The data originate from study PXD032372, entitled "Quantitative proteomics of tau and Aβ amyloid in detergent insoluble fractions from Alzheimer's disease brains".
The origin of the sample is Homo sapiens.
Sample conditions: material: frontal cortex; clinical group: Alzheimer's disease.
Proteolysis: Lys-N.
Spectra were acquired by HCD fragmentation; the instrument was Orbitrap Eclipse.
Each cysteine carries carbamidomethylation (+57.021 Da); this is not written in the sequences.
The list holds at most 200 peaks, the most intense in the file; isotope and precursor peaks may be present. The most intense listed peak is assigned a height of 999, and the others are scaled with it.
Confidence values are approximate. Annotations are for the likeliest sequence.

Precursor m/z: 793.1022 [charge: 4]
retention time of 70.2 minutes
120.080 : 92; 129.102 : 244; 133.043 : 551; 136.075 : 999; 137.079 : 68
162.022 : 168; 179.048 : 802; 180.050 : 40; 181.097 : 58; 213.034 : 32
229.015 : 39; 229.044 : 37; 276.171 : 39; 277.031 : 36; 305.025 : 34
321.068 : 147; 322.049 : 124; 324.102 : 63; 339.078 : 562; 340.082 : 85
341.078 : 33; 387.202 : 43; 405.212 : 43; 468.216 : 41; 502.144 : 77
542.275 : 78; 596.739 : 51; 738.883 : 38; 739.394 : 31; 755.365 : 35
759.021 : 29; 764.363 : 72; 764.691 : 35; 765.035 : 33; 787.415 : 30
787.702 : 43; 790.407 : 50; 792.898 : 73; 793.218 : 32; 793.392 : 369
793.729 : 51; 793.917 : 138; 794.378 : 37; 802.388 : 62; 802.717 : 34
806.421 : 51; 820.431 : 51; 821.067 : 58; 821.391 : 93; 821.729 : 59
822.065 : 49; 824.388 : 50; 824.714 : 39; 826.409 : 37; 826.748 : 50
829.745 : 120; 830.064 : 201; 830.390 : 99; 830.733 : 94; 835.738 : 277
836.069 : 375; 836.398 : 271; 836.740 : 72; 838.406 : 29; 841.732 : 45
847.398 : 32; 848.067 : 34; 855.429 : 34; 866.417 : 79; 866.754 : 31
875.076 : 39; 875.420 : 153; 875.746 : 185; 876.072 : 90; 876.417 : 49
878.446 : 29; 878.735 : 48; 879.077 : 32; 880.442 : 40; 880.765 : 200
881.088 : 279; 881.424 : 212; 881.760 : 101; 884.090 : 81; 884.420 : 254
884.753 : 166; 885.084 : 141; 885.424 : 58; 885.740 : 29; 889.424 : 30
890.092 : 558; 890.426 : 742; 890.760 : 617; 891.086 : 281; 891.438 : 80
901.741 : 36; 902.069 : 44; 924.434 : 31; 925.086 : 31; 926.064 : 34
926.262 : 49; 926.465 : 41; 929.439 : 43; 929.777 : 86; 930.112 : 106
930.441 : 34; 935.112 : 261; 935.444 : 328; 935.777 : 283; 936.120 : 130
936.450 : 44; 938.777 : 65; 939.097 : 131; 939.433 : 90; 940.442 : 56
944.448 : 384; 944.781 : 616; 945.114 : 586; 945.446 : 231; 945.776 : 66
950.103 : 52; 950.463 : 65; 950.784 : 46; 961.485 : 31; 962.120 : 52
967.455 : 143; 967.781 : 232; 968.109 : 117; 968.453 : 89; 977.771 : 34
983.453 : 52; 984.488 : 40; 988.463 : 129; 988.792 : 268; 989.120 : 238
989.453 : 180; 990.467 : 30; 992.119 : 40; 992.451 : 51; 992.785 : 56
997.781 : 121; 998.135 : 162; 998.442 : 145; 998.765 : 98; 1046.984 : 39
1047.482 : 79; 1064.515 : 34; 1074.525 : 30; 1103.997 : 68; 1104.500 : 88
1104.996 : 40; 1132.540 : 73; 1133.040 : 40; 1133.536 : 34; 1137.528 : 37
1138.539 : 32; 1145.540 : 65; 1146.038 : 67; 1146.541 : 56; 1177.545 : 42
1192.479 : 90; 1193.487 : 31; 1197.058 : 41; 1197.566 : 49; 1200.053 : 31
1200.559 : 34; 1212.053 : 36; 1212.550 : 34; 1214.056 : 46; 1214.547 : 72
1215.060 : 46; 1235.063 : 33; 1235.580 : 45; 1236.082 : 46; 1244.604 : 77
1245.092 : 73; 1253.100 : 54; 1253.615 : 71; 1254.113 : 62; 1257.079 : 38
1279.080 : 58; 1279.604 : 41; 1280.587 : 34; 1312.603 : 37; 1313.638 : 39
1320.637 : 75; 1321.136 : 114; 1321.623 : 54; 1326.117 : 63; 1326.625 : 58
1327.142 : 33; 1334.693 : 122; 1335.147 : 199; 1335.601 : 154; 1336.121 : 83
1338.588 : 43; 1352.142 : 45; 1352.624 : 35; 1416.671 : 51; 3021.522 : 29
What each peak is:
120.080 F immonium
133.043 C(cam) immonium
136.075 Y immonium
137.079 Y immonium iso1
179.048 y1
180.050 y1 iso1
276.171 b2
321.068 y2-H2O
324.102 int YC
339.078 y2
340.082 y2 iso1
387.202 b3-H2O
405.212 b3
502.144 y3
542.275 b4
596.739 b9++
764.363 b18+++
764.691 b18+++ iso1
835.738 b20+++
836.069 b20+++ iso1
836.398 b20+++ iso2
836.740 b20+++ iso3
890.092 b21+++
890.426 b21+++ iso1
890.760 b21+++ iso2
944.448 b22+++
944.781 b22+++ iso1
945.114 b22+++ iso2
945.446 b22+++ iso3
997.781 b23+++
1046.984 y16++
1047.482 y16++ iso1
1103.997 y17++
1104.500 y17++ iso1
1104.996 y17++ iso2
1137.528 b18-NH3++
1177.545 y18++
1192.479 b9
1193.487 b9 iso1
1244.604 b20-NH3++
1253.100 b20++
1326.117 b21-NH3++
1326.625 b21-NH3++ iso1
Top hit: KFEHCNFNDVTTRLRENELTYYCC, probability 0.99
Calculated monoisotopic mass: 3168.3852 Da
Intensity explained: 43%
Cleavages seen: 12 of 23
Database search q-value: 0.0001
Source protein: CD59 glycoprotein (CD59, P13987)
Location: 66-89
Organism: Homo sapiens
Precursor neutral mass: 3168.380 Da
Residues whose order the peaks leave open: K1-F2, C5-N6, V10-E18, L19-T20